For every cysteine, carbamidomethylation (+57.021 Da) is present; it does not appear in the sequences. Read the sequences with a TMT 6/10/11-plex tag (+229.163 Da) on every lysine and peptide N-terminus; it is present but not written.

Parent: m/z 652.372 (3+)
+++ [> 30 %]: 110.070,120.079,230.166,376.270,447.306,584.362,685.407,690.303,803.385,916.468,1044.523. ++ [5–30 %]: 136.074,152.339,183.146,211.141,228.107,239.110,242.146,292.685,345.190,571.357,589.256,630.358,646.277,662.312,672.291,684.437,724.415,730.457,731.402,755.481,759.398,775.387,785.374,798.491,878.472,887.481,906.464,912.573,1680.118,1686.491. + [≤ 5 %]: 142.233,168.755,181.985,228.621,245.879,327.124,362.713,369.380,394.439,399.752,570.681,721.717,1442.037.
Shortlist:
#1 DEDTLIQLLTHAK, probability 0.99
Modified residues: only the fixed ones; Calculated mass: 1954.1141 Da; Explained intensity: 68%; Cleavages seen: 11 of 12; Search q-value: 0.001; Source protein: Peptidyl-tRNA hydrolase 2, mitochondrial (Ptrh2, Q8R2Y8); Position in protein: 124-136; Organism: Mus musculus; Order not fixed by the main ion series: E2-D3
Matched peaks: 110.070: H immonium; 230.166: cleaved tag; 239.110: internal TH; 242.146: internal IQ; 292.685: y3++; 345.190: b1; 376.270: y1; 399.752: y5++; 447.306: y2; 584.362: y3; 589.256: b3; 662.312: a4; 672.291: b4-H2O; 685.407: y4; 690.303: b4; 775.387: a5; 785.374: b5-H2O; 798.491: y5; 803.385: b5; 916.468: b6; 1044.523: b7

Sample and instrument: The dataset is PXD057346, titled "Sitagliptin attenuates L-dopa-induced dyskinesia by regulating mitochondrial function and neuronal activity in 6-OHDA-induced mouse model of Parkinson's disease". Origin (species): Mus musculus. Sample conditions: run type: fraction series; material: striatum; mixed conditions: vehicle + L-dopa and sitagliptin + L-dopa; fraction: fraction 05. Proteins were cut into peptides with trypsin. The spectra come from Orbitrap Exploris 240, and fragmentation was by HCD.